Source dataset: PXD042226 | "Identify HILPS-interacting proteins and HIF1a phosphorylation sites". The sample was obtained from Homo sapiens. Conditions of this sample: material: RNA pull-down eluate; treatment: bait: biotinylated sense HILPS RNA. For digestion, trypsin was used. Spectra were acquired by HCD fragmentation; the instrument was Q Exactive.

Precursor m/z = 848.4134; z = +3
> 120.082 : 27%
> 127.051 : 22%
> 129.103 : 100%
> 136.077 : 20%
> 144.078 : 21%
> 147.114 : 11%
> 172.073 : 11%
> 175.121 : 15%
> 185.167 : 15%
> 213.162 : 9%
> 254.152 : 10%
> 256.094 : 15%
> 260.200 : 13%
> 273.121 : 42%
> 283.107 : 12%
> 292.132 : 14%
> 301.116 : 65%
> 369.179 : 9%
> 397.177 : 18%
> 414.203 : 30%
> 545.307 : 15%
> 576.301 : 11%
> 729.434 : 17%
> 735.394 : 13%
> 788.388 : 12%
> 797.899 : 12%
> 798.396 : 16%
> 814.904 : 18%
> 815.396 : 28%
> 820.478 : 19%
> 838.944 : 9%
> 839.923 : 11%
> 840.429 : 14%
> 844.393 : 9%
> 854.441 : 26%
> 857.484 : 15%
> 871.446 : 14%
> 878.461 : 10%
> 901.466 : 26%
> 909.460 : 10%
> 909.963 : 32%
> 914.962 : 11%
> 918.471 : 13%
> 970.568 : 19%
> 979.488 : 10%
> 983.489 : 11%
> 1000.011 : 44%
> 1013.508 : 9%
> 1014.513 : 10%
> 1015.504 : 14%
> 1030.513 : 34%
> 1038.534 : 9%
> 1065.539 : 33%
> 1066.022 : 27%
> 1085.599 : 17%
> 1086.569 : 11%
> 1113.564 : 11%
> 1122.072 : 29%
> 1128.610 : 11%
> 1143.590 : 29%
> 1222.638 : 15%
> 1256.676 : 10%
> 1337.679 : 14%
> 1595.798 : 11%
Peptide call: (cam)-NELMYQLEQDHDLQAILQER
Certainty: favoured
Also possible: NE(cam)LMYQLEQDHDLQAILQER - outside chance
Too few site-determining ions to place the modification firmly.
Protein: ATP-dependent RNA helicase A (DHX9, Q08211)
Peak annotations, taking the likeliest candidate:
m/z 175.121: y1
m/z 545.307: y4
m/z 729.434: y6
m/z 857.484: y7
m/z 970.568: y8
m/z 1085.599: y9
m/z 1222.638: y10
m/z 1337.679: y11
m/z 797.899: y13 2+
m/z 854.441: y14 2+
m/z 918.471: y15 2+
m/z 1000.011: y16 2+
m/z 1065.539: y17 2+
m/z 1122.072: y18 2+
m/z 172.073: b1
m/z 301.116: b2
m/z 414.203: b3
m/z 909.460: y15-H2O 2+
m/z 909.963: y15-NH3 2+
m/z 1113.564: y18-NH3 2+
m/z 283.107: b2-H2O
m/z 397.177: b3-NH3
m/z 144.078: a1
m/z 273.121: a2
m/z 292.132: int(YQ)
m/z 136.077: imm Y
m/z 798.396: y13 2+ 13C